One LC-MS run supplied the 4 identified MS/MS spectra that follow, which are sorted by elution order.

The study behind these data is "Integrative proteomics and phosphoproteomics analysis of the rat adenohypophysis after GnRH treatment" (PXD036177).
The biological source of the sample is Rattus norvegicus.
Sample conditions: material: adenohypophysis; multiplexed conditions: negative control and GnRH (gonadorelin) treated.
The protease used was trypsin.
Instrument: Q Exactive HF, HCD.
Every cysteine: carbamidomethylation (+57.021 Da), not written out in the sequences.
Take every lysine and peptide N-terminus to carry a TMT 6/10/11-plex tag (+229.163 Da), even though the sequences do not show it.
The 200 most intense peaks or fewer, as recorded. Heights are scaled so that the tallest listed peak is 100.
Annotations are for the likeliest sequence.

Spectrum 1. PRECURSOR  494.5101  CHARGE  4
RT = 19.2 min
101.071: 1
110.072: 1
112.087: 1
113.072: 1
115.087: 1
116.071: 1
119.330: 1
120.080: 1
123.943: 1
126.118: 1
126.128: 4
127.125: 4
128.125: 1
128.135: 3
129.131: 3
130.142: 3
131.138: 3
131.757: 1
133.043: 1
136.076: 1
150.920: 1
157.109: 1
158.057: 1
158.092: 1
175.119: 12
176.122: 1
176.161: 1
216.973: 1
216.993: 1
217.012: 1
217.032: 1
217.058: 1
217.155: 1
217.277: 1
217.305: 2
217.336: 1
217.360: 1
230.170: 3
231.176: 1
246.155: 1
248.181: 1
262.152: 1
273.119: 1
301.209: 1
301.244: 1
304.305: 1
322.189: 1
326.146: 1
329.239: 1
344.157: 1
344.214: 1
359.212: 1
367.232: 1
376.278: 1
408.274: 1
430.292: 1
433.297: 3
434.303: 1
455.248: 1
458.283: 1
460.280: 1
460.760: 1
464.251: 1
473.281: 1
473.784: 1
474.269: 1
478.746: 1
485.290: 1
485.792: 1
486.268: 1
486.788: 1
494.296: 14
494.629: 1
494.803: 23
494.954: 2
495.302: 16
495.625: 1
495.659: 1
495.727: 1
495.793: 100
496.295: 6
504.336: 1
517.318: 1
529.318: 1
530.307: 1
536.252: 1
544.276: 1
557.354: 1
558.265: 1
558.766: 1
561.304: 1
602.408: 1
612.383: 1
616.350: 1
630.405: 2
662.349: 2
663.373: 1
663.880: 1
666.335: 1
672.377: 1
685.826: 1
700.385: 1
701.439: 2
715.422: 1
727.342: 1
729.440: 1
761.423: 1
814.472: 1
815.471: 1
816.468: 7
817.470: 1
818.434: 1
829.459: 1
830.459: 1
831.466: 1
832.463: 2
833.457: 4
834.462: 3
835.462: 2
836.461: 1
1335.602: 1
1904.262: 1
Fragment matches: 376.278 -> y1; 433.297 -> y2; 217.155 -> y2 2+; 504.336 -> y3; 359.212 -> b1; 458.283 -> b2; 557.354 -> b3; 818.434 -> b5; 558.265 -> b7 2+; 685.826 -> b10 2+; 727.342 -> b11-H2O 2+; 430.292 -> a2; 110.072 -> immonium H; 133.043 -> immonium C(cam); 230.170 -> cleaved tag; 126.118 -> tag reporter; 126.128 -> tag reporter; 127.125 -> tag reporter; 128.125 -> tag reporter; 128.135 -> tag reporter; 129.131 -> tag reporter; 130.142 -> tag reporter; 131.138 -> tag reporter; 231.176 -> cleaved tag isotope; 434.303 -> y2 isotope; 558.766 -> b7 2+ isotope
Best candidate: EVVCTHCPTGTAGK (fairly high, 90%)
Modified residues: only the fixed ones
Explained intensity: 12%

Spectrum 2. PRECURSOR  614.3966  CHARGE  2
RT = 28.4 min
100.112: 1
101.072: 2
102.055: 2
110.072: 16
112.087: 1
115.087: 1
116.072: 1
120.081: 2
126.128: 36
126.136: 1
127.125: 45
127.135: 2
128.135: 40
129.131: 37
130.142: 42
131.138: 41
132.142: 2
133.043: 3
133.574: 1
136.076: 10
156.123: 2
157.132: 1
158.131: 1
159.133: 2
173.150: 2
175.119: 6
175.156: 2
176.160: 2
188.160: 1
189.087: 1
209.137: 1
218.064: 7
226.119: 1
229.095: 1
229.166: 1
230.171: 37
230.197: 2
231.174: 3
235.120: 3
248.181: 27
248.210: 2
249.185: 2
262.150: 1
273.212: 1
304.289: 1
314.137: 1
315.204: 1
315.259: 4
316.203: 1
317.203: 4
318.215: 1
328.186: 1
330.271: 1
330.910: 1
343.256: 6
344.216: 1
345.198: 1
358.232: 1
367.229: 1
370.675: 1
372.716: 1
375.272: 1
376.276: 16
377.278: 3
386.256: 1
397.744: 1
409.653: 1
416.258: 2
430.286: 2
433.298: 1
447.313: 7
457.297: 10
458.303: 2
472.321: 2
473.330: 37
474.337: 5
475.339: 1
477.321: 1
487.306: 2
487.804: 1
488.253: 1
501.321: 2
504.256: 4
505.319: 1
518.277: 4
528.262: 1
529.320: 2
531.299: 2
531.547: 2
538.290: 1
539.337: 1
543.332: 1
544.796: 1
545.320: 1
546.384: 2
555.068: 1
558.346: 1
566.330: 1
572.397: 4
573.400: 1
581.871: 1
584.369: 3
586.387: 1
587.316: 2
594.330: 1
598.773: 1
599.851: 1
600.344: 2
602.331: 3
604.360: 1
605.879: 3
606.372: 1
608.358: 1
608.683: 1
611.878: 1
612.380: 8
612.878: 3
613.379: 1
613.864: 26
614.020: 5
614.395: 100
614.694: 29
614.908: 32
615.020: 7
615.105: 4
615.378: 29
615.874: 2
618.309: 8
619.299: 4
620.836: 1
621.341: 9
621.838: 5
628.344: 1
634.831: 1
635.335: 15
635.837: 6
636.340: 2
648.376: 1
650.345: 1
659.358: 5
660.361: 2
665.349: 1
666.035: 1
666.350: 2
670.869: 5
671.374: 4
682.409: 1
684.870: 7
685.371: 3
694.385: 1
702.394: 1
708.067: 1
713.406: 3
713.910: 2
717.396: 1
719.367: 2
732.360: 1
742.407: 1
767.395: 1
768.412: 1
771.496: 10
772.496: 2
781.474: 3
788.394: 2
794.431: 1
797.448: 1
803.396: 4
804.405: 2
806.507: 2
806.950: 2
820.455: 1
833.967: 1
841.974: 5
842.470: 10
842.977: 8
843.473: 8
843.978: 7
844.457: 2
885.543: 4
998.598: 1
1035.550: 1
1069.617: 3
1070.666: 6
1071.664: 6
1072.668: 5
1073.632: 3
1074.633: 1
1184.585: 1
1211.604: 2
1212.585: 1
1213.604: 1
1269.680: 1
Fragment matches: 376.276 -> y1; 447.313 -> y2; 546.384 -> y3; 771.496 -> y5; 386.256 -> y5 2+; 885.543 -> y6; 343.256 -> b1; 457.297 -> b2; 682.409 -> b4; 781.474 -> b5; 430.286 -> y2-NH3; 315.259 -> a1; 605.879 -> parent-NH3 2+; 614.395 -> parent 2+; 101.072 -> immonium Q; 230.171 -> cleaved tag; 126.128 -> tag reporter; 126.136 -> tag reporter; 127.125 -> tag reporter; 127.135 -> tag reporter; 128.135 -> tag reporter; 129.131 -> tag reporter; 130.142 -> tag reporter; 131.138 -> tag reporter; 132.142 -> tag reporter isotope; 231.174 -> cleaved tag isotope; 377.278 -> y1 isotope; 458.303 -> b2 isotope; 772.496 -> y5 isotope
Best candidate: LNPQVAK (fairly high, 95%)
Modified residues: only the fixed ones
Explained intensity: 45%

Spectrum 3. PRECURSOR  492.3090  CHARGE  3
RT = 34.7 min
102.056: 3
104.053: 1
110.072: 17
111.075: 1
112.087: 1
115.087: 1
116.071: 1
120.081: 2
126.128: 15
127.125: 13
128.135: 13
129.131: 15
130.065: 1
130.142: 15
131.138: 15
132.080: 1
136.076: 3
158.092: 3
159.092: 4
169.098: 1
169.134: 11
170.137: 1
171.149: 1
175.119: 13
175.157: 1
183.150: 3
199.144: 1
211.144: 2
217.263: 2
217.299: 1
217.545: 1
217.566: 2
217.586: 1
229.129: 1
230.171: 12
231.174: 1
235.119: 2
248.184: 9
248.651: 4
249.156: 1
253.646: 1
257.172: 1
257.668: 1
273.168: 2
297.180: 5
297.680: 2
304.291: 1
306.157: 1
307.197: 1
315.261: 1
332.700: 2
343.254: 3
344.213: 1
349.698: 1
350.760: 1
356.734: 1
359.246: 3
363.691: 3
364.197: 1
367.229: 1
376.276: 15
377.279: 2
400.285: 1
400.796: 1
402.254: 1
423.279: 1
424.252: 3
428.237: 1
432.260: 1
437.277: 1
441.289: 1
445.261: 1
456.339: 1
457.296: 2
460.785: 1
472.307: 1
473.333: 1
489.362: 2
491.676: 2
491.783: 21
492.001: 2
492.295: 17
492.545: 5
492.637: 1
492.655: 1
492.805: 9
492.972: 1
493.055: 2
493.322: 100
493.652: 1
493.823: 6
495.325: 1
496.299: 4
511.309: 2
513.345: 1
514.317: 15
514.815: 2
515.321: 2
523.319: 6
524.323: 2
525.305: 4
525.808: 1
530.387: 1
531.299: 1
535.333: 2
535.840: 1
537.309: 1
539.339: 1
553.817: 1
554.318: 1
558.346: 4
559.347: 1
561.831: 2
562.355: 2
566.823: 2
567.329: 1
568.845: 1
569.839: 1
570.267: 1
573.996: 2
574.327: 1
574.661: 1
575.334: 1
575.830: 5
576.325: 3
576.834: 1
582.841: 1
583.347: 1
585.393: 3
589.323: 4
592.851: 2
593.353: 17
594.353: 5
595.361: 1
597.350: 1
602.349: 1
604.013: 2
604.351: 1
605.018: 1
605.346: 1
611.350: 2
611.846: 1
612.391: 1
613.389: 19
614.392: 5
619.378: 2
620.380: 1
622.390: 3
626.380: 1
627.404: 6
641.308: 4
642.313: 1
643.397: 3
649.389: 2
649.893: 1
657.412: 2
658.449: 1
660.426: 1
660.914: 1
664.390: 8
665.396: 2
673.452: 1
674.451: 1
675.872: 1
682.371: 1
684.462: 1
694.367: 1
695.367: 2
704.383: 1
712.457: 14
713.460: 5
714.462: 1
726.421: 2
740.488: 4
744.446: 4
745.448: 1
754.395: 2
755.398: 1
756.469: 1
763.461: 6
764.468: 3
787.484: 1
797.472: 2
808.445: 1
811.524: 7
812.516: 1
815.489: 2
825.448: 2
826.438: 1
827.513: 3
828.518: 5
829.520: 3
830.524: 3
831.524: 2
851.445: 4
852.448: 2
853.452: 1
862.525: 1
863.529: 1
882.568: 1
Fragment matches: 175.119 -> y1; 359.246 -> y3; 496.299 -> y4; 248.651 -> y4 2+; 593.353 -> y5; 297.180 -> y5 2+; 664.390 -> y6; 332.700 -> y6 2+; 763.461 -> y7; 862.525 -> y8; 344.213 -> b1; 457.296 -> b2; 514.317 -> b3; 613.389 -> b4; 712.457 -> b5; 811.524 -> b6; 882.568 -> b7; 158.092 -> y1-NH3; 576.325 -> y5-NH3; 585.393 -> a4; 684.462 -> a5; 169.098 -> internal AP; 171.149 -> internal VV-CO; 199.144 -> internal VV; 235.119 -> internal PH; 306.157 -> internal APH; 110.072 -> immonium H; 112.087 -> immonium R-NH3; 230.171 -> cleaved tag; 126.128 -> tag reporter; 127.125 -> tag reporter; 128.135 -> tag reporter; 129.131 -> tag reporter; 130.142 -> tag reporter; 131.138 -> tag reporter; 111.075 -> immonium H isotope; 231.174 -> cleaved tag isotope; 297.680 -> y5 2+ isotope; 515.321 -> b3 isotope; 594.353 -> y5 isotope; 595.361 -> y5 2nd isotope; 614.392 -> b4 isotope; 665.396 -> y6 isotope; 713.460 -> b5 isotope; 714.462 -> b5 2nd isotope; 764.468 -> y7 isotope; 863.529 -> y8 isotope
Best candidate: NLGVVVAPHALR (high, 99%)
Modified residues: only the fixed ones
Explained intensity: 40%

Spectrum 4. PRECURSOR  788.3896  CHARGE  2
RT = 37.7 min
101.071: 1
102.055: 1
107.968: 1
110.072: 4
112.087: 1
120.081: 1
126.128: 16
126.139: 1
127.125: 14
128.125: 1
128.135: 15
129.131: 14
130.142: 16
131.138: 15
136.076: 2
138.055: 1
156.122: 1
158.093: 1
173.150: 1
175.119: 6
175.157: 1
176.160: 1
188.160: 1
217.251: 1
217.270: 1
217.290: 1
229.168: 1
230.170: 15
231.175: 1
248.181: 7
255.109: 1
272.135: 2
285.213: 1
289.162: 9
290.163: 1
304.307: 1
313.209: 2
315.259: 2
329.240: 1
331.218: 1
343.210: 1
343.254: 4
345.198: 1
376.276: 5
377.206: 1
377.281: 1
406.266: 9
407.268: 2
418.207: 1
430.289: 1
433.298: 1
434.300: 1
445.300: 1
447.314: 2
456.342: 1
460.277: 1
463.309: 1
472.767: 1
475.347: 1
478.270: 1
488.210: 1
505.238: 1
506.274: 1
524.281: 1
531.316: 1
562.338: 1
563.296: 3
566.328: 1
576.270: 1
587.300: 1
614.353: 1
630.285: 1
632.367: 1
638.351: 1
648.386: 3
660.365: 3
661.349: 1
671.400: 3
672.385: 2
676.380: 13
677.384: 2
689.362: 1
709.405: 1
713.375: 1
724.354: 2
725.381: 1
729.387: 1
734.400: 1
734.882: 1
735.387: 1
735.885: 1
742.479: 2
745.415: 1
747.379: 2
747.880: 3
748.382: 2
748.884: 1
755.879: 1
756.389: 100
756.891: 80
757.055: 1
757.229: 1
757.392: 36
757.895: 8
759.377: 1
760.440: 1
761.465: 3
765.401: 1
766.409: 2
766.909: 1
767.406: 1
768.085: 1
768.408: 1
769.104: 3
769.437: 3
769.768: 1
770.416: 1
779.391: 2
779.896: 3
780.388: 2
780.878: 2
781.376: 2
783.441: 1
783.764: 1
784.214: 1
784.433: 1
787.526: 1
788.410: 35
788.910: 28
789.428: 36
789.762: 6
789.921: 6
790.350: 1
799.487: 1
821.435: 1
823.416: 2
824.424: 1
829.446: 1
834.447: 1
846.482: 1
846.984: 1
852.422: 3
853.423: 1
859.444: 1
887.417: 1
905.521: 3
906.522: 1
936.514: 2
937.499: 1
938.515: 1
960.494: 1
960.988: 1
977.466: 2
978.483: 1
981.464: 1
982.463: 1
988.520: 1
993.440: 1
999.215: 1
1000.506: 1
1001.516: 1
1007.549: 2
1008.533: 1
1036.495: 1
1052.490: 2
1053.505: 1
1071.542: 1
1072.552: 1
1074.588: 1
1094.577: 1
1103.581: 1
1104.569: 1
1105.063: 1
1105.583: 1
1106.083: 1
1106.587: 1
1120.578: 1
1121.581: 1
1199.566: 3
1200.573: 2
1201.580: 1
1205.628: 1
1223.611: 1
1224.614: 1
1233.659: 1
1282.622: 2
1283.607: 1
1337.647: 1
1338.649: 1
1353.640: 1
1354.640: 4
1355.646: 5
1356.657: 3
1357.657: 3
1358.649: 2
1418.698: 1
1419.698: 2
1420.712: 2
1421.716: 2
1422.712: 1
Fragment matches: 175.119 -> y1; 289.162 -> y2; 418.207 -> y3; 505.238 -> y4; 576.270 -> y5; 689.362 -> y6; 852.422 -> y7; 981.464 -> y8; 1199.566 -> y10; 377.206 -> b1; 724.354 -> b4; 887.417 -> b5; 1000.506 -> b6; 1071.542 -> b7; 158.093 -> y1-NH3; 272.135 -> y2-NH3; 488.210 -> y4-NH3; 460.277 -> b2-CH4SO; 531.316 -> b3-CH4SO; 823.416 -> b5-CH4SO; 1094.577 -> b8-CH4SO; 1223.611 -> b9-CH4SO; 756.389 -> parent-CH4SO 2+; 102.055 -> immonium E; 112.087 -> immonium R-NH3; 120.081 -> immonium F; 136.076 -> immonium Y; 230.170 -> cleaved tag; 126.128 -> tag reporter; 127.125 -> tag reporter; 128.125 -> tag reporter; 128.135 -> tag reporter; 129.131 -> tag reporter; 130.142 -> tag reporter; 131.138 -> tag reporter; 231.175 -> cleaved tag isotope; 290.163 -> y2 isotope; 756.891 -> parent-CH4SO 2+ isotope; 757.392 -> parent-CH4SO 2+ 2nd isotope; 757.895 -> parent-CH4SO 2+ 3rd isotope; 824.424 -> b5-CH4SO isotope; 853.423 -> y7 isotope; 982.463 -> y8 isotope; 1001.516 -> b6 isotope; 1072.552 -> b7 isotope; 1200.573 -> y10 isotope; 1201.580 -> y10 2nd isotope; 1224.614 -> b9-CH4SO isotope
Best candidate: M[+15.9949]FAEYLASENR (fairly high, 90%)
Modified residues: oxidation on M1
Explained intensity: 54%